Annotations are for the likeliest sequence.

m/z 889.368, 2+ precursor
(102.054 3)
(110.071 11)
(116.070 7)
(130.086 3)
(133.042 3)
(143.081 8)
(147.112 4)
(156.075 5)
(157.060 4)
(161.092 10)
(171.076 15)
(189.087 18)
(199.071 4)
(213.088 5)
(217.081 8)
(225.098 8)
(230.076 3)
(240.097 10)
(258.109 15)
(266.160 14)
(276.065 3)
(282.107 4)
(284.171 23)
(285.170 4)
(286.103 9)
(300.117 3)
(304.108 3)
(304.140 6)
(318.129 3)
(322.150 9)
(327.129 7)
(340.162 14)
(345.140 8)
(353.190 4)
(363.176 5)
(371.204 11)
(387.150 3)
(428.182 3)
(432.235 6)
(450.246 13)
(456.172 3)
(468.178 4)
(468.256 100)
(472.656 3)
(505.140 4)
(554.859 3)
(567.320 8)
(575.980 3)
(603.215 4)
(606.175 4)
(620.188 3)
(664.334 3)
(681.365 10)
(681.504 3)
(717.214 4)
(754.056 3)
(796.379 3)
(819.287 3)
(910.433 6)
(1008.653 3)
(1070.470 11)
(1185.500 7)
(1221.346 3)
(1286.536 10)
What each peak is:
102.054 → imm. E
110.071 → imm. H
130.086 → y(1)-17
133.042 → imm. C(cam)
147.112 → y(1)
161.092 → a(2)
171.076 → b(2)-18
189.087 → b(2)
199.071 → internal SE-18
217.081 → internal SE
225.098 → internal SH
230.076 → internal ND
258.109 → b(3)-18
266.160 → y(2)-18
276.065 → internal DC(cam)
284.171 → y(2)
300.117 → internal SET-18
304.140 → internal PSH-18
318.129 → internal SET
322.150 → internal PSH
345.140 → b(4)-18
353.190 → y(3)-18
371.204 → y(3)
450.246 → y(4)-18
468.256 → y(4)
567.320 → y(5)
664.334 → y(6)-17
681.365 → y(6)
910.433 → y(8)
1070.470 → y(9)
1185.500 → y(10)
1286.536 → y(11)
Ranked matches:
1. STSSETDC(cam)NDNVPSHK 99%
Chemical formula: C68H108N22O32S; Monoisotopic mass: 1776.7221 Da; Intensity explained: 71%; Bonds covered: 11 of 15; Neutral mass: 1776.721 Da

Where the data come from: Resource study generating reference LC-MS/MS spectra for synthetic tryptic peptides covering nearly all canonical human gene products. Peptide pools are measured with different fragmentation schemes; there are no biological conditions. Experimental condition: run type: standard. Fragmentation was done with HCD. These are synthetic peptides, not a digest.